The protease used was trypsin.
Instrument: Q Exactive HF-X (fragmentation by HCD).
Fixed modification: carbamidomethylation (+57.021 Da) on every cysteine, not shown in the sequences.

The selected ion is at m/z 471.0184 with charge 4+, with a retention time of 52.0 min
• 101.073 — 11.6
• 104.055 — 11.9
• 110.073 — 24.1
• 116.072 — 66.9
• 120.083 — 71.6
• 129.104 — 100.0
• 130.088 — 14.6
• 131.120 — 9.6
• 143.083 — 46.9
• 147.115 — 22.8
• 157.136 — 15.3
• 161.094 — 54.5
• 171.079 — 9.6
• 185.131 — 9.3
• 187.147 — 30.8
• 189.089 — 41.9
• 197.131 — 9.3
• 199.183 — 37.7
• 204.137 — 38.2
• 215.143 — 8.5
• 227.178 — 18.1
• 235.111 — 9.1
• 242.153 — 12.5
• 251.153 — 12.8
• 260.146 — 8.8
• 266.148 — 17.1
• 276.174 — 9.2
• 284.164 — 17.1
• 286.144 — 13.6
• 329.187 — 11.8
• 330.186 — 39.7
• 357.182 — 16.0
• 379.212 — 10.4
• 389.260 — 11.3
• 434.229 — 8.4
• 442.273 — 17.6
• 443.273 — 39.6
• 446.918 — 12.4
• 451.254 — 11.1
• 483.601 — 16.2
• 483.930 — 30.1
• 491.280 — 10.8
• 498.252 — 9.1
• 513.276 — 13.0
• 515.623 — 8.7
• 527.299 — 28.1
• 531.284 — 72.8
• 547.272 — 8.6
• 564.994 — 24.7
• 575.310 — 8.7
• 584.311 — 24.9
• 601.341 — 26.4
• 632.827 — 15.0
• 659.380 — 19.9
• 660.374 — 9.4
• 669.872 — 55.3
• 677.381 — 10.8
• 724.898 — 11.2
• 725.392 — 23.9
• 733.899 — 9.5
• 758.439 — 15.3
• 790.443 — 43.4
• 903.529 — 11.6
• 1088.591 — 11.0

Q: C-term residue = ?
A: It is lysine (K).

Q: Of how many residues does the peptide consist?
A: Length: 17 residues.

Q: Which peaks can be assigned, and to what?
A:
m/z 147.115: y1 +K
m/z 204.137: y2 +G
m/z 434.229: y4 +TE
m/z 531.284: y5 +P
m/z 266.148: y5²⁺
m/z 659.380: y6 +K
m/z 1088.591: y10
m/z 601.341: y11²⁺ +L
m/z 669.872: y12²⁺ +H
m/z 446.918: y12³⁺
m/z 733.899: y13²⁺ +Q
m/z 790.443: y14²⁺ +L
m/z 527.299: y14³⁺
m/z 564.994: y15³⁺ +I
m/z 189.089: b2 +ST
m/z 129.104: y1-H2O
m/z 130.088: y1-NH3
m/z 513.276: y5-H2O
m/z 724.898: y13-H2O²⁺
m/z 725.392: y13-NH3²⁺
m/z 171.079: b2-H2O
m/z 284.164: b3-H2O
m/z 161.094: a2
m/z 157.136: internal-AL-CO
m/z 185.131: internal-AL
m/z 187.147: internal-TI-CO
m/z 197.131: internal-TI-H2O
m/z 199.183: internal-IL-CO
m/z 215.143: internal-TI
m/z 227.178: internal-IL
m/z 242.153: internal-LQ
m/z 251.153: internal-HL
m/z 260.146: internal-MK
m/z 379.212: internal-LQH
m/z 101.073: immonium Q
m/z 104.055: immonium M
m/z 110.073: immonium H

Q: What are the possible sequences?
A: STILQHLNALMKPTEGK 99%

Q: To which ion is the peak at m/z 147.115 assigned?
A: m/z 147.115: y1, the last residue (K), charge 1+.

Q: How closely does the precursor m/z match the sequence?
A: Error +13.5 ppm vs. calculated m/z 471.0120.